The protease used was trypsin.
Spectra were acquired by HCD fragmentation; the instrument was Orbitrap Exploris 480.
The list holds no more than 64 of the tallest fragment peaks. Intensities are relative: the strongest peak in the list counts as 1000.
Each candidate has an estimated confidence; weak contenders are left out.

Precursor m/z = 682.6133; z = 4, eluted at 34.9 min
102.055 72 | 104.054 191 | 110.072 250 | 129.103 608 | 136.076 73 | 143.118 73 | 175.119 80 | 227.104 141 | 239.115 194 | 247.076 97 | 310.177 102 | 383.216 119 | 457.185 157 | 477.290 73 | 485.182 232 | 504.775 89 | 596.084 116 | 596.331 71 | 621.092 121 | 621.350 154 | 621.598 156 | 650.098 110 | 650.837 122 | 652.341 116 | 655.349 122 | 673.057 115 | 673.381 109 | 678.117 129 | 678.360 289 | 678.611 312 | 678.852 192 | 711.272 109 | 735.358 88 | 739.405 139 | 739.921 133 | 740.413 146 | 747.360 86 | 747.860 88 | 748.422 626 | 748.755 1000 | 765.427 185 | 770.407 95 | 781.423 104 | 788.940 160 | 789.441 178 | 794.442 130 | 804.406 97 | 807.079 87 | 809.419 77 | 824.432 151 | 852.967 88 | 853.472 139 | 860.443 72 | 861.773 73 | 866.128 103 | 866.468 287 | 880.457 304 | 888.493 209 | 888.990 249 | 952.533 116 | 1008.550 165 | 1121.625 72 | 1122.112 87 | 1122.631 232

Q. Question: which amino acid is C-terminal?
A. Lysine, written K.

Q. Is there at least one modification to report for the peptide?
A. Modifications to report: none.

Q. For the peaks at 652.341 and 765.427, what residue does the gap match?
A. The spacing comes out at 113.086. That corresponds to leucine or isoleucine (L/I), residue mass 113.084.

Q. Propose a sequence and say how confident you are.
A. MDTHPEIKAQVNEILKDIGREYK
Assignment confidence: 0.99

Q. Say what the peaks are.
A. imm E = 102.055 | imm M = 104.054 | imm H = 110.072 | y1-18 = 129.103 | imm Y = 136.076 | PE internal = 227.104 | TH internal = 239.115 | b2 = 247.076 | y2 = 310.177 | y6^2+ = 383.216 | a4 = 457.185 | b4 = 485.182 | y8^2+ = 504.775 | y21^4+ = 621.092 | y5 = 652.341 | y17^3+ = 673.057 | y11-18^2+ = 673.381 | prec-18^4+ = 678.117 | prec-17^4+ = 678.360 | prec-17^4+ iso1 = 678.611 | b6 = 711.272 | y12^2+ = 739.405 | b13^2+ = 747.360 | b13^2+ iso1 = 747.860 | y19^3+ = 748.422 | y19^3+ iso1 = 748.755 | y6 = 765.427 | y13^2+ = 788.940 | y13^2+ iso1 = 789.441 | y14^2+ = 852.967 | y14^2+ iso1 = 853.472 | b15^2+ = 860.443 | y22^3+ = 866.128 | y22^3+ iso1 = 866.468 | y7 = 880.457 | y15^2+ = 888.493 | y15^2+ iso1 = 888.990 | y16^2+ = 952.533 | y8 = 1008.550 | y9 = 1121.625 | y19^2+ = 1122.112